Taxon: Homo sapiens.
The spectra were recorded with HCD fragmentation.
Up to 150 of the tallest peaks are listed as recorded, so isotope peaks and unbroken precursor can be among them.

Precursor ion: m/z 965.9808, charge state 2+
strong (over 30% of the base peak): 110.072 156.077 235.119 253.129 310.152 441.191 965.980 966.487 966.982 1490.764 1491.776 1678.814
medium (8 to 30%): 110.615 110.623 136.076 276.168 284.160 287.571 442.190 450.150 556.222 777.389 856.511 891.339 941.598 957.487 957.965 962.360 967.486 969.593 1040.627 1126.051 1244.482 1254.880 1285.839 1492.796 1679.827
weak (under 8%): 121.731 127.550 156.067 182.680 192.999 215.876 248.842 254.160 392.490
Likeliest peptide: RPYGVGLLIAGYDDMGPH
Assignment confidence: 99%
PTMs: none | Formula: C87H131N23O25S | Monoisotopic mass: 1929.9407 Da | Backbone bonds with an ion: 9 of 17 | Protein: Proteasome subunit alpha type-1 (PSMA1, P25786)
Marked peaks: immonium H at 110.072, immonium Y at 136.076, y1 at 156.077, y2-H2O at 235.119, y2 at 253.129, b2 at 254.160, y3 at 310.152, y4 at 441.191, y5 at 556.222, b8 at 856.511, y8 at 891.339, a9 at 941.598, y9 at 962.360, parent(2+) at 965.980, parent(2+)+i at 966.487, parent(2+)+2i at 966.982, parent(2+)+3i at 967.486, b9 at 969.593, b10 at 1040.627, b14 at 1490.764, b14+i at 1491.776, b16 at 1678.814, b16+i at 1679.827